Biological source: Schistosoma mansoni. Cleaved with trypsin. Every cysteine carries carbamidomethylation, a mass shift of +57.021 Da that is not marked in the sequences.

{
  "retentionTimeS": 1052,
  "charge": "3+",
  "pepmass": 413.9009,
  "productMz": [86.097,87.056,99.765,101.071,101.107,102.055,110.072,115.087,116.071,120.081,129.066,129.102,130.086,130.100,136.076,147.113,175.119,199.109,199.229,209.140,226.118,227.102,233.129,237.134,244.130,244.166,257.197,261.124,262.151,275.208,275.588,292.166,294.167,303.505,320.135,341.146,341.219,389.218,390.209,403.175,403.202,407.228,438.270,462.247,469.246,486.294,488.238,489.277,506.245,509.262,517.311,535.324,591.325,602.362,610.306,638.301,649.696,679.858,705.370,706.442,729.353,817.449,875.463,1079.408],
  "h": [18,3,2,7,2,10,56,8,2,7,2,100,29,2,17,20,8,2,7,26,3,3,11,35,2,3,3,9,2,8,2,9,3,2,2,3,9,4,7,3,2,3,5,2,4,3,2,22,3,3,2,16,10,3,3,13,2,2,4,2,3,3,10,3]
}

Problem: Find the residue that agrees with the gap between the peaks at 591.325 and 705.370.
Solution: That is a gap of 114.045, so it matches asparagine (N) (residue mass 114.043).

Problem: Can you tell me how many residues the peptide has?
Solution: 10 residues.

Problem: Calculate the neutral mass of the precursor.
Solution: Take the m/z, subtract 1.00728, multiply what remains by 3, and you get 1238.681 Da.

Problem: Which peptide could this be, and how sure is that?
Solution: HVKPENPYKK (prob. 0.99)

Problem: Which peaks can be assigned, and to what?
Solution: {"immonium N": 87.06, "immonium K": 101.11, "immonium E": 102.06, "immonium H": 110.07, "y1-H2O": 129.10, "y1-NH3": 130.09, "immonium Y": 136.08, "y1": 147.11, "int PE-CO": 199.11, "a2": 209.14, "int PE": 227.10, "int PY-CO": 233.13, "b2": 237.13, "y2-H2O": 257.20, "int PY": 261.12, "y2": 275.21, "int YK": 292.17, "int PEN": 341.15, "int PYK": 389.22, "y3": 438.27, "y4-H2O": 517.31, "y4": 535.32, "b5": 591.33, "b6": 705.37, "int PENPYK": 729.35, "y7": 875.46}

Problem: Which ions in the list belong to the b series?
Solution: b2, b5 and b6.

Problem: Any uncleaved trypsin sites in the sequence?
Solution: Cleavage was missed after K9, for a total of 1.